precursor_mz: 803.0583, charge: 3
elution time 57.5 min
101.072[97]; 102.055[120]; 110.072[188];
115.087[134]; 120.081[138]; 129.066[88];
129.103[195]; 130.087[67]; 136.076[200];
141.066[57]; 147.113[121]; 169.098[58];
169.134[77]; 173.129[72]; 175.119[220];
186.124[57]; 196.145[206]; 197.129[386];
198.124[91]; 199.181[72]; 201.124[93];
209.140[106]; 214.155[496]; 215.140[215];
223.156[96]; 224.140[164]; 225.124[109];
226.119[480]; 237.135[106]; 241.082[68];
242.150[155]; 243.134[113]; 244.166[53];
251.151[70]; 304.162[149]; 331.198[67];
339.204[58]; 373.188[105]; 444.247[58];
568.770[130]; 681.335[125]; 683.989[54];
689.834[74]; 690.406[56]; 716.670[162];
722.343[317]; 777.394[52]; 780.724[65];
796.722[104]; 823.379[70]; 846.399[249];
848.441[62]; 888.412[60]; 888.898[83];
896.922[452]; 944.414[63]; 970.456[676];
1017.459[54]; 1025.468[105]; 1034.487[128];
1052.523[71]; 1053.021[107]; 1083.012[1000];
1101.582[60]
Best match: QLPQFTSPELEAPYSREEER via the M+1 peak
Confidence: 0.90
Theoretical neutral mass: 2405.1499 Da
Residues whose order the peaks leave open: Q1-L2, S7-E9, L10-E11, A12-E18
Fragment ions:
mz,ion
175.119,y1
304.162,y2
568.770,y9 2+
689.834,y11 2+
846.399,y14 2+
896.922,y15 2+
970.456,y16 2+
1034.487,y17 2+
1083.012,y18 2+
722.343,y18 3+
242.150,b2
339.204,b3
888.412,y15-NH3 2+
224.140,b2-H2O
225.124,b2-NH3
101.072,a1
214.155,a2
796.722,precursor-H2O 3+
169.098,internal AP
198.124,internal PQ-CO
215.140,internal EL-CO
226.119,internal PQ
243.134,internal EL
373.188,internal PQF
102.055,imm(E)
120.081,imm(F)
136.076,imm(Y)

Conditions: Sample from Homo sapiens. Sample details: material: kidney tissue; method: LC-MS/MS, Q Exactive HF. The enzyme used for digestion was trypsin. Fragmentation: HCD.